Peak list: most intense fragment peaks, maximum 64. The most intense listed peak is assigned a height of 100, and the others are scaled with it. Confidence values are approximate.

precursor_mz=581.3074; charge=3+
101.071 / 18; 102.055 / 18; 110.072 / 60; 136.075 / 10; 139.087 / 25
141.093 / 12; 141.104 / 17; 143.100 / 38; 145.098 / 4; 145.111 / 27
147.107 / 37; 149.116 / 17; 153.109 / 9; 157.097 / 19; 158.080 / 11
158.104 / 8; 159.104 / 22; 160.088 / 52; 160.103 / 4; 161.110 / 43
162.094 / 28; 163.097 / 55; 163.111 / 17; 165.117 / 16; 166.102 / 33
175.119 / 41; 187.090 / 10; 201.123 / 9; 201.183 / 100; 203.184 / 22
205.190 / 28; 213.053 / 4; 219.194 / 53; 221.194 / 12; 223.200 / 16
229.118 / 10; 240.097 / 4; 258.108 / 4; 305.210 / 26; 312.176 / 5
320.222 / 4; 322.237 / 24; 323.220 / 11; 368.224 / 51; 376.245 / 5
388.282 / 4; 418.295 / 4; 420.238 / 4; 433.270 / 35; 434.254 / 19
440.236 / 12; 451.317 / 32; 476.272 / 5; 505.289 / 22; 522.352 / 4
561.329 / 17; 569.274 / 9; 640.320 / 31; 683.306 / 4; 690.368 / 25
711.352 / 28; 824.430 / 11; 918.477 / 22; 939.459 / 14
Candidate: [iTRAQ8plex]-QQELDLAAEQHR
Estimated confidence: near certain, 99%
Other possibilities: nothing close
Modified residues: an iTRAQ 8-plex tag on the N-terminus | Theoretical neutral mass: 1740.9062 Da | Error: -3.3 ppm | Matched intensity: 28% | Bonds covered: 11 of 11 | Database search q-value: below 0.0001 | Measured neutral mass: 1740.900 Da | Stretches of unproven order: none
Fragment matches: 175.119 y1, 312.176 y2, 440.236 y3, 569.274 y4, 640.320 y5, 711.352 y6, 824.430 y7, 939.459 y8, 433.270 b1, 561.329 b2, 690.368 b3, 918.477 b5, 101.071 Q immonium, 102.055 E immonium, 110.072 H immonium, 305.210 tag ion

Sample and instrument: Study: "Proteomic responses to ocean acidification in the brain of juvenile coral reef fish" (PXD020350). The sample analysed here came from Acanthochromis polyacanthus. Recorded for this sample: material: whole brain; time: juvenile, 5 weeks old; extract: protein, tryptic peptides, SCX fractionated; mixed channels: control and elevated CO2 (short-term, long-term, inter-generational) for sensitive and tolerant parental phenotypes. The sample was digested using trypsin. Run on Q Exactive HF.